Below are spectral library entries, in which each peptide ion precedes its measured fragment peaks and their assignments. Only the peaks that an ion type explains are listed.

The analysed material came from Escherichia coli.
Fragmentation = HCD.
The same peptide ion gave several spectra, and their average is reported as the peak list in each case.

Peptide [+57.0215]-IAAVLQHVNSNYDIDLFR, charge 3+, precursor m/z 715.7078
171.1145	17 b1
175.1204	29 y1
201.1249	26 internal DI-CO
209.1417	10 internal HV-CO
214.1206	6 internal VN
214.1568	100 a2
229.1208	16 internal DI
233.1664	11 internal LF-CO
237.1367	10 internal HV
242.1522	100 b2
261.1620	7 internal LF
266.1256	6 internal QH
284.1988	10 internal AVL
313.1896	33 b3
322.1918	6 y2
379.2107	13 internal LQH
412.2581	16 b4
435.2748	42 y3
478.2805	9 internal VLQH
550.3053	16 y4
663.3876	35 y5
746.8663	10 y12²⁺
778.4113	20 y6
941.4908	10 y7
988.0120	7 y17²⁺
988.5150	11 y17²⁺ iso1
1055.5186	10 y8
1142.5566	15 y9
1143.5786	8 y9 iso1
1239.5781	12 y10-NH3
1256.5975	61 y10
1355.6746	40 y11
1492.7291	27 y12
1620.7812	7 y13
Conf.: firm, 99%

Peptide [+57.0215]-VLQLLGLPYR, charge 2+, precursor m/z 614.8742
86.0976	50 immonium L/I
101.0722	7 immonium Q
129.1035	100 a1
136.0769	6 immonium Y
158.0935	5 y1-NH3
175.1203	15 y1
242.1542	8 internal LQ
242.1883	76 a2
270.1834	26 b2
398.2434	26 b3
418.2125	12 y3-NH3
435.2379	17 y3
511.3290	7 b4
548.3227	4 y4
605.3451	32 y5
718.4308	27 y6
831.5134	24 y7
942.5478	8 y8-NH3
959.5760	47 y8
1072.6561	9 y9
Conf.: firm, 99%

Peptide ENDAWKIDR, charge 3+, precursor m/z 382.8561
84.0447	100 immonium E-H2O
84.0811	64 immonium K-NH3
86.0967	86 immonium L/I
87.0557	7 immonium N
102.0550	35 a1
112.0869	10 immonium R-NH3
158.0918	9 y1-NH3
159.0910	84 immonium W
175.1183	78 y1
226.0813	30 b2-H2O
230.0764	10 internal ND
257.6516	26 y4-NH3²⁺
266.1653	22 y4²⁺
273.1176	7 y2-NH3
290.1448	42 y2
341.1085	16 b3-H2O
350.6901	9 y5-NH3²⁺
359.2045	30 y5²⁺
394.7229	22 y6²⁺
403.2285	100 y3
452.2363	24 y7²⁺
500.7430	11 y8-NH3²⁺
531.3237	51 y4
717.4039	14 y5
Conf.: firm, 99%